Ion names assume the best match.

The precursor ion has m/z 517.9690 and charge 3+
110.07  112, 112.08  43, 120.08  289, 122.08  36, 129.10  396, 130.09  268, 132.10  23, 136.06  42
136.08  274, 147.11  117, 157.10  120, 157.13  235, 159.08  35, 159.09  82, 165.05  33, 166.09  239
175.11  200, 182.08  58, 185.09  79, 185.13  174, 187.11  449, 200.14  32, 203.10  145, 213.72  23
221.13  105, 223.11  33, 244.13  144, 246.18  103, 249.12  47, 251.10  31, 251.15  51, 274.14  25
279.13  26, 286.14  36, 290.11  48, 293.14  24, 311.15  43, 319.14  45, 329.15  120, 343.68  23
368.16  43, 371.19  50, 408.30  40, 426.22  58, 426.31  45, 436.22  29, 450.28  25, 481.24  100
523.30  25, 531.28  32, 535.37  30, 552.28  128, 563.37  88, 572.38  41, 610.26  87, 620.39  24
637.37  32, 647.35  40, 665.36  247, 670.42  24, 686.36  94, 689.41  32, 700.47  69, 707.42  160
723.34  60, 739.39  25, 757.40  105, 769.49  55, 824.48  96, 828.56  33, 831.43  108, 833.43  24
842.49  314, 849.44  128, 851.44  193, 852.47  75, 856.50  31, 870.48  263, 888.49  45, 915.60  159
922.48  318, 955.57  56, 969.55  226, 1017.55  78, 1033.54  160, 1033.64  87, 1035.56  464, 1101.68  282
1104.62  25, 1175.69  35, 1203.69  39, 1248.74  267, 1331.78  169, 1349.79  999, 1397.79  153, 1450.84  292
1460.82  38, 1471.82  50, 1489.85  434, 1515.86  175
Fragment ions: 147.11 [y1+ +K], 246.18 [y2+ +V], 572.38 [y5+ +NLV], 700.47 [y6+ +K], 828.56 [y7+ +K], 915.60 [y8+ +S], 1101.68 [y9+ +W], 1248.74 [y10+ +F], 1349.79 [y11+ +T], 1450.84 [y12+ +T], 203.10 [b2+ +TT], 129.10 [y1-H2O+], 130.09 [y1-NH3+], 1331.78 [y11-H2O+], 185.09 [b2-H2O+], 286.14 [b3-H2O+], 175.11 [a2+], 120.08 [Imm-F], 159.09 [Imm-W]
Suggested sequence: TTTFWSKKNLVVK [confident]
Formula: C73H118N18O19; Error: +2.0 ppm; Matched intensity: 34%; Cleavages seen: 10 of 12; Source protein: Sodium/myo-inositol cotransporter (SLC5A3, P53794); Residues: 543-555; Protein's organism: Homo sapiens; Order not shown by the fragments: N9-V11
Further peaks fit a co-eluting peptide: LAKLHGSYF, 2+, precursor 518.29. Ions: 166.09 [y1+], 185.13 [b2+], 329.15 [y2+], 426.31 [b4+], 563.37 [b5+], 610.26 [y5+], 620.39 [b6+], 707.42 [b7+], 723.34 [y6+], 851.44 [y7+], 870.48 [b8+], 922.48 [y8+]

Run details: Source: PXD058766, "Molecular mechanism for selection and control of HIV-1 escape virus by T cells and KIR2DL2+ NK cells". The study's record names Homo sapiens and Human immunodeficiency virus 1. Prep note: protease digestion skipped. Instrument = Q Exactive HF.